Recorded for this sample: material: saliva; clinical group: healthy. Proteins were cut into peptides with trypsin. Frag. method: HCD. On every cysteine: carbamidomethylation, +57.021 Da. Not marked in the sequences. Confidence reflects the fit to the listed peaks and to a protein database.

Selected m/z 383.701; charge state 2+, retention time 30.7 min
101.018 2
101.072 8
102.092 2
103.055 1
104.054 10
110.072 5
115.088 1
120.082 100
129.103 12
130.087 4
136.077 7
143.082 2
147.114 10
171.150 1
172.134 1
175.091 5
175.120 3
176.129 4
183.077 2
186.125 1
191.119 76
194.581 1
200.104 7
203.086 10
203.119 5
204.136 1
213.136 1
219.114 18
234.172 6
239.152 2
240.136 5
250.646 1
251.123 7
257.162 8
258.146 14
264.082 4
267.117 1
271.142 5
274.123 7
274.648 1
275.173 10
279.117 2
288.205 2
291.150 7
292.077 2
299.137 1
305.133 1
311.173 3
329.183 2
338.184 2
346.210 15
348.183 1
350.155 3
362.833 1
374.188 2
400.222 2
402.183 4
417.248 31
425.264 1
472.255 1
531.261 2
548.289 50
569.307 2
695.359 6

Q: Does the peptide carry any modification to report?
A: No, there is none to report.

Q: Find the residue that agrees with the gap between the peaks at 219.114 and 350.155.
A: Delta = 131.041; match: methionine (M) (residue mass 131.040).

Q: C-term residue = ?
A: Residue: lysine (K).

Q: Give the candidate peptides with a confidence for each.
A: {"AFMAAQK": "99%"}

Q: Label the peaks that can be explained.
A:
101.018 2 ?
101.072 8 imm. Q
102.092 2 ?
103.055 1 ?
104.054 10 imm. M
110.072 5 ?
115.088 1 int. AA-CO
120.082 100 imm. F
129.103 12 y1-H2O
130.087 4 y1-NH3
136.077 7 ?
143.082 2 int. AA
147.114 10 y1
171.150 1 ?
172.134 1 ?
175.091 5 int. MA-CO
175.120 3 ?
176.129 4 ?
183.077 2 ?
186.125 1 ?
191.119 76 a2
194.581 1 ?
200.104 7 int. AQ
203.086 10 int. MA
203.119 5 ?
204.136 1 ?
213.136 1 ?
219.114 18 b2
234.172 6 ?
239.152 2 ?
240.136 5 ?
250.646 1 ?
251.123 7 int. FM-CO
257.162 8 y2-H2O
258.146 14 y2-NH3
264.082 4 ?
267.117 1 ?
271.142 5 int. AAQ
274.123 7 int. MAA
274.648 1 y5 2+
275.173 10 y2
279.117 2 int. FM
288.205 2 ?
291.150 7 ?
292.077 2 ?
299.137 1 ?
305.133 1 ?
311.173 3 ?
329.183 2 y3-NH3
338.184 2 ?
346.210 15 y3
348.183 1 y6 2+
350.155 3 b3
362.833 1 ?
374.188 2 ?
400.222 2 y4-NH3
402.183 4 int. MAAQ
417.248 31 y4
425.264 1 ?
472.255 1 ?
531.261 2 y5-NH3
548.289 50 y5
569.307 2 ?
695.359 6 y6

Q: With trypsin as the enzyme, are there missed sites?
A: No.

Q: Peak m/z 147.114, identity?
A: The ion observed at m/z 147.114 is y1. It represents the last residue (K), charge 1+.

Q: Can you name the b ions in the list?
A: b2 and b3.